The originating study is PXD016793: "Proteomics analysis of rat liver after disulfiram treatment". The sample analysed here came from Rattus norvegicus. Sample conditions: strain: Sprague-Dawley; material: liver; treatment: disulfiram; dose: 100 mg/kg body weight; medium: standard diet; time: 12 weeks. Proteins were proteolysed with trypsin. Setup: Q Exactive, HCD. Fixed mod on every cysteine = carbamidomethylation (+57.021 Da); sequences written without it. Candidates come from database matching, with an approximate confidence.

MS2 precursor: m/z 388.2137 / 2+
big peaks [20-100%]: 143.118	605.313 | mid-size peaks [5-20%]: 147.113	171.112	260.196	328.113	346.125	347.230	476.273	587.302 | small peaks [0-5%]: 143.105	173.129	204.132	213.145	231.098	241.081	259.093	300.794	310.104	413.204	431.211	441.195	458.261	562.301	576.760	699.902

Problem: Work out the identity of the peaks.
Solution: y1 +K (147.113), y2 +L (260.196), y3 +S (347.230), y4 +E (476.273), y5 +E (605.313), b2 +GI (171.112), y4-H2O (458.261), y5-H2O (587.302), a2 (143.118), int(EE-CO) (231.098), int(EE-H2O) (241.081), int(EE) (259.093), int(EES-H2O) (328.113), int(EES) (346.125)

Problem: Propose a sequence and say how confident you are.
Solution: GIEESLK
Confidence: secure, 98%

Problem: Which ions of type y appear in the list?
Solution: y1, y2, y3, y4 and y5.

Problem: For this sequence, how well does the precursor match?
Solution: Using the theoretical m/z of 388.2134, one obtains an error of +0.7 ppm.

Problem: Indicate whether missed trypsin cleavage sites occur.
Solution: No, none.